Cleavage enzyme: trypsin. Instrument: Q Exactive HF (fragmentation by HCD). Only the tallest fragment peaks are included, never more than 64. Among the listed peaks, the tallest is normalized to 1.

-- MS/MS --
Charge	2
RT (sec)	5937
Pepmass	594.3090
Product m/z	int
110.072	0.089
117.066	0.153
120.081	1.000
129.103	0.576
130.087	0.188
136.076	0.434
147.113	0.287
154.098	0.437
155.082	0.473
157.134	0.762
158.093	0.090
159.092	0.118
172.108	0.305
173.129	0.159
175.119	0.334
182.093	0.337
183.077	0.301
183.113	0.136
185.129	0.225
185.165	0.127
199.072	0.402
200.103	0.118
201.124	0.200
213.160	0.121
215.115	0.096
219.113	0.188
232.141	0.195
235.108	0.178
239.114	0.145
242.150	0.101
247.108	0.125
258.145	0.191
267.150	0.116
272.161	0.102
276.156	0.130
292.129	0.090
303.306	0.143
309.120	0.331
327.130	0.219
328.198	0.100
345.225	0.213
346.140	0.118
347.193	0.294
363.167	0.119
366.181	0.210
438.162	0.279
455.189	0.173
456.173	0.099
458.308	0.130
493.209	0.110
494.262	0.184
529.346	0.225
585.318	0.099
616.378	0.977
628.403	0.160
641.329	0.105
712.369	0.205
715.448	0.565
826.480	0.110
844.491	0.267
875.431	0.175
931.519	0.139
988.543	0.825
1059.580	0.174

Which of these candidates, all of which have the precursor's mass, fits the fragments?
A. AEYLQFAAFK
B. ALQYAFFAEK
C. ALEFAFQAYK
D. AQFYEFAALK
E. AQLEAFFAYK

ALQYAFFAEK, option B. A count of matched b and y ions gives 2 for A, 8 for B, 2 for C, 2 for D and 3 for E.

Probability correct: 0.99
Ions assigned: {"120.081": "F immonium", "157.134": "a_2", "129.103": "y_1-18", "136.076": "Y immonium", "347.193": "y_3", "147.113": "y_1", "185.129": "b_2", "366.181": "internal AFF", "712.369": "y_6", "258.145": "y_2-18", "130.087": "y_1-17", "494.262": "y_4", "875.431": "y_7", "276.156": "y_2", "363.167": "internal QYA", "641.329": "y_5"}